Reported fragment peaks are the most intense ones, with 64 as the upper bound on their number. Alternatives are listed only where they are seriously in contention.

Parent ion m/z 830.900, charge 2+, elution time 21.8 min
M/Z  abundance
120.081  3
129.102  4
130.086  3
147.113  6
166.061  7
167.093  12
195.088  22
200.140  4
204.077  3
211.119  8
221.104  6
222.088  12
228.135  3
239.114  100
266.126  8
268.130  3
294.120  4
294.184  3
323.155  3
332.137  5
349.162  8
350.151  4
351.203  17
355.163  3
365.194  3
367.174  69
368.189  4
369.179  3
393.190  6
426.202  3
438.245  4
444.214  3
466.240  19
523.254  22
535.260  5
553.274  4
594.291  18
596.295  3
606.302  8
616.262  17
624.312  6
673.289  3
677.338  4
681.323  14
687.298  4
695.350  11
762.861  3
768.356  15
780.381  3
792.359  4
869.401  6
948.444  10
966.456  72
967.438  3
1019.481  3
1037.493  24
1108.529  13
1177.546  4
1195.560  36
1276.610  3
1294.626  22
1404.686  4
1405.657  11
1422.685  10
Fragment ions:
ion	m/z
immonium F	120.081
y1-18	129.102
y1-17	130.086
y1	147.113
internal QV-28	200.140
a2	211.119
b2-18	221.104
internal QV	228.135
b2	239.114
internal HQ	266.126
y2	294.184
b3-18	349.162
b3-17	350.151
y3	351.203
internal HQV	365.194
b3	367.174
y9-18^2	426.202
a4	438.245
b4	466.240
y5	523.254
b5-18	535.260
b5	553.274
y6	594.291
b6-18	606.302
b6	624.312
b7-18	677.338
y7	681.323
b7	695.350
y8	768.356
y16^2	780.381
y9	869.401
y10-18	948.444
y10	966.456
y11-18	1019.481
y11	1037.493
y12	1108.529
b13	1195.560
y14-18	1276.610
y14	1294.626
y15-18	1404.686
y15-17	1405.657
y15	1422.685
Assignment: THQVSAAPTSSAGDGFK (confidence 0.99)
Calculated monoisotopic mass: 1659.7853 Da
Protein's organism: Mus musculus
Order taken from the database: none

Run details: The sample analysed here came from Mus musculus. Recorded for this sample: material: liver; extract: carbamyl-lysine peptide immunoenrichment. The proteins underwent trypsin digestion. The instrument was Orbitrap Fusion Lumos, and the fragmentation method was HCD.